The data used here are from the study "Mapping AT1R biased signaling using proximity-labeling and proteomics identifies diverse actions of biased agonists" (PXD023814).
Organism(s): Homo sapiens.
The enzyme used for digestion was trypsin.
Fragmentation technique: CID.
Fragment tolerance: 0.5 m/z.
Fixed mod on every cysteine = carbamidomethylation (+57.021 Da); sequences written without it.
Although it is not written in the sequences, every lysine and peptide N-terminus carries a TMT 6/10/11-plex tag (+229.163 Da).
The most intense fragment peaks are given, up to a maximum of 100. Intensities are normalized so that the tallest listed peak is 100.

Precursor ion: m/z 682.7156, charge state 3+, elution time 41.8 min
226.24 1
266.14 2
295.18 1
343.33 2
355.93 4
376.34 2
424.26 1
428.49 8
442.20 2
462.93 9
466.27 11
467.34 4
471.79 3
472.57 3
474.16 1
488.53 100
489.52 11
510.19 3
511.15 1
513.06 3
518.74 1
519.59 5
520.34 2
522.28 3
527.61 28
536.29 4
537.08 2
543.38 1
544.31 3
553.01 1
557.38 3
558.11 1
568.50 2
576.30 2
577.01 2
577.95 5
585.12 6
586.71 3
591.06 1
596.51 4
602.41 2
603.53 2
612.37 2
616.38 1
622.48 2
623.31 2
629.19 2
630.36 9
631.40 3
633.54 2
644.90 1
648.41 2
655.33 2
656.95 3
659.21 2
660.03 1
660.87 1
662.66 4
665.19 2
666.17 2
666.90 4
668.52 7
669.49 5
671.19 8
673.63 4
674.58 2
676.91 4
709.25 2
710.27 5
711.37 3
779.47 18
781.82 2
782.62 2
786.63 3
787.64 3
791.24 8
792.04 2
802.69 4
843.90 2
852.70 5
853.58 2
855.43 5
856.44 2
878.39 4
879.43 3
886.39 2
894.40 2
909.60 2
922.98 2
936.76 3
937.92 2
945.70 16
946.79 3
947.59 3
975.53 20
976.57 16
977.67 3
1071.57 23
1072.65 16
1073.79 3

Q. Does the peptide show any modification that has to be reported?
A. None to report.

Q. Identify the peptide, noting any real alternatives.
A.
1. LVTSPQSEPPAPFPPPR (prob. 99%)

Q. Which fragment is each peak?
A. y9++ = 488.53 | b8 = 1071.57 | y9 = 975.53 | b8 M+1 = 1072.65 | y9 M+1 = 976.57 | y4 = 466.27 | b4 = 630.36 | b6 = 855.43 | y4 M+1 = 467.34 | b8++ = 536.29 | y8 = 878.39 | b4 M+1 = 631.40 | b6 M+1 = 856.44 | b1 = 343.33